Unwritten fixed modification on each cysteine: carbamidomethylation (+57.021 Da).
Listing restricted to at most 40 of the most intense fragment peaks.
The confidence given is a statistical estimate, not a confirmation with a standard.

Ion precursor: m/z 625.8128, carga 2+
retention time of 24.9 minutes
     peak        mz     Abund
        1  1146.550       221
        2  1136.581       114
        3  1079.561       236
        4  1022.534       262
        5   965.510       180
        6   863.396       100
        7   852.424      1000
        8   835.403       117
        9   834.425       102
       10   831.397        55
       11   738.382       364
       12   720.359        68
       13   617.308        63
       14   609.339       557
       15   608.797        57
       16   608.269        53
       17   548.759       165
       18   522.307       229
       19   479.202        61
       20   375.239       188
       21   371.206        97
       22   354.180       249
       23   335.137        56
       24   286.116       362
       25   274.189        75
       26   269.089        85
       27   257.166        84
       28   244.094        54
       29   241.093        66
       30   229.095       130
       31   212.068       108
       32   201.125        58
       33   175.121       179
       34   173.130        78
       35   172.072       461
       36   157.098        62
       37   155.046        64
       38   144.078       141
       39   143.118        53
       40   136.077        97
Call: NGGGLNESFTVR
ID confidence: confident
Modifications: none | Elemental formula: C52H83N17O19 | Mass error: +4.7 ppm | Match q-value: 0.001 | Protein match: Large ribosomal subunit protein bL19 (rplS, A0A1I3Y630) | Protein positions: 55-66 | Taxon: Methylocapsa palsarum | Neutral mass: 1249.611 Da
Interpreted peaks:
mz,ion
144.078,a2
155.046,b2-NH3
172.072,b2
173.130,int. TV-CO
175.121,y1
201.125,int. TV
212.068,b3-NH3
229.095,b3
244.094,int. NE
257.166,y2-NH3
269.089,b4-NH3
274.189,y2
286.116,b4
375.239,y3
522.307,y4
609.339,y5
617.308,parent-NH3++
738.382,y6
834.425,y7-H2O
835.403,y7-NH3
852.424,y7
965.510,y8
1022.534,y9
1079.561,y10
1136.581,y11

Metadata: The study's record names Methylocystis rosea SV97 and Methylocapsa palsarum. Recorded for this sample: strain: MG08; material: cells from filter culture. Protease: trypsin. For these measurements the instrument was Orbitrap Exploris 480 and fragmentation was done by HCD.